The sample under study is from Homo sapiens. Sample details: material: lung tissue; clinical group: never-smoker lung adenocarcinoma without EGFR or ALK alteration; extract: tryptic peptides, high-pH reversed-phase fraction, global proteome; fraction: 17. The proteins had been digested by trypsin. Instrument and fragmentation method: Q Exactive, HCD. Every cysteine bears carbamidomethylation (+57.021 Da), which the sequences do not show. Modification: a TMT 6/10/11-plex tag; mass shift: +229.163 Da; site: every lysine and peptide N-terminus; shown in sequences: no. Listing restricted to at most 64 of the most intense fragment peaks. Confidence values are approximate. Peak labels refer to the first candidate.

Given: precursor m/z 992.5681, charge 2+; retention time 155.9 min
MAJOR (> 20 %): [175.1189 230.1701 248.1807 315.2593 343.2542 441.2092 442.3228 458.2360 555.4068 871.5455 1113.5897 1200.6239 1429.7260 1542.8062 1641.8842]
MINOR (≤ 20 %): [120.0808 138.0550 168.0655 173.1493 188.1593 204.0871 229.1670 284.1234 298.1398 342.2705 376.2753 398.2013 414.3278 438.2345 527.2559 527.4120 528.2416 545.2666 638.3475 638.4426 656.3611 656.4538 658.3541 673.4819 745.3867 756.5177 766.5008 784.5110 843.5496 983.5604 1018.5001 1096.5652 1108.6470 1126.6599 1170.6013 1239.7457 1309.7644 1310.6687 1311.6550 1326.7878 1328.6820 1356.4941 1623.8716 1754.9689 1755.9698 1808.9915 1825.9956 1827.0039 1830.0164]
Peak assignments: 175.12 = y1, 230.17 = tag ion, 284.12 = internal PGE, 315.26 = a1, 343.25 = b1, 414.33 = a2, 441.21 = y4-NH3, 442.32 = b2, 458.24 = y4, 527.26 = y5-H2O, 527.41 = a3, 528.24 = y5-NH3, 545.27 = y5, 555.41 = b3, 638.44 = b4-H2O, 656.45 = b4, 658.35 = y6, 745.39 = y7, 756.52 = a5, 766.50 = b5-H2O, 784.51 = b5, 843.55 = a6, 871.55 = b6, 983.56 = precursor-H2O++, 1096.57 = y11-NH3, 1108.65 = b9-H2O, 1113.59 = y11, 1126.66 = b9, 1200.62 = y12, 1239.75 = b10, 1309.76 = b11-NH3, 1310.67 = y13-H2O, 1311.66 = y13-NH3, 1326.79 = b11, 1328.68 = y13, 1429.73 = y14, 1542.81 = y15, 1623.87 = y16-H2O, 1641.88 = y16
Best hit: IVLTQSPGTLSLSPGER
Confidence: 0.99
Lower-ranked matches: n/a
Modifications: only the fixed ones; Monoisotopic mass: 1983.1203 Da; Precursor mass error: +0.7 ppm; Matched intensity: 83%; Bonds covered: 12 of 16; Source protein: Immunoglobulin kappa variable 3-20 (IGKV3-20, P01619); Location: 22-38; Observed mass: 1983.122 Da; Specificity: one end was not made by the enzyme; Residues the ladder does not order: P7-T9, P14-E16